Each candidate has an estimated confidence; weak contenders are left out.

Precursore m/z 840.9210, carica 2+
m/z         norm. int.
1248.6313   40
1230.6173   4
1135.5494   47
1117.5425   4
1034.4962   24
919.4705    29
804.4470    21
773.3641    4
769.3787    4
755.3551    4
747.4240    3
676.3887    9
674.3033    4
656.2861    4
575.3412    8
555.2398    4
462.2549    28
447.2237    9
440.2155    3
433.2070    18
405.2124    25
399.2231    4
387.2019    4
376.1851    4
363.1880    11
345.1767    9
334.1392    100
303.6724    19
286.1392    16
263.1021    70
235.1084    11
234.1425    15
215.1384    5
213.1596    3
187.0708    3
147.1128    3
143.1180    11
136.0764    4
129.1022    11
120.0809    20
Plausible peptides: {"FDAVLTDN[Deamidated]GATIVESK": 0.99}
Molecular formula: C73H117N17O28
Monoisotopic mass: 1679.8254 Da
Error: +1.2 ppm
Matched intensity: 88%
Cleavages seen: 14 of 15
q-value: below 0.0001
Protein: Small ribosomal subunit protein bS6 (rpsF, Q8DSD7)
Residues: 26-41
Protein's organism: Streptococcus mutans
Order not shown by the fragments: F1-D2
Matched peaks: F immonium (120.0809); y1-H2O+ (129.1022); y1+ (147.1128); DA internal (187.0708); VL internal (213.1596); LT internal (215.1384); y2+ (234.1425); a2+ (235.1084); b2+ (263.1021); DAV internal (286.1392); b3+ (334.1392); y3-H2O+ (345.1767); y3+ (363.1880); DAVL internal (399.2231); a4+ (405.2124); b4+ (433.2070); y4+ (462.2549); y5+ (575.3412); y6+ (676.3887); y7+ (747.4240); y8+ (804.4470); y9+ (919.4705); y10+ (1034.4962); y11-H2O+ (1117.5425); y11+ (1135.5494); y12-H2O+ (1230.6173); y12+ (1248.6313)

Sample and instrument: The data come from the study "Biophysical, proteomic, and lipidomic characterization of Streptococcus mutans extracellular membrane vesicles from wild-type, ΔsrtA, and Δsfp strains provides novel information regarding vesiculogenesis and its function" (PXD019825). The sample under study is from Streptococcus mutans serotype C. The sample: material: cytoplasmic membrane; medium: Terleckyj defined medium; genotype: wild type. The proteins had been digested by trypsin. MS used: Q Exactive HF.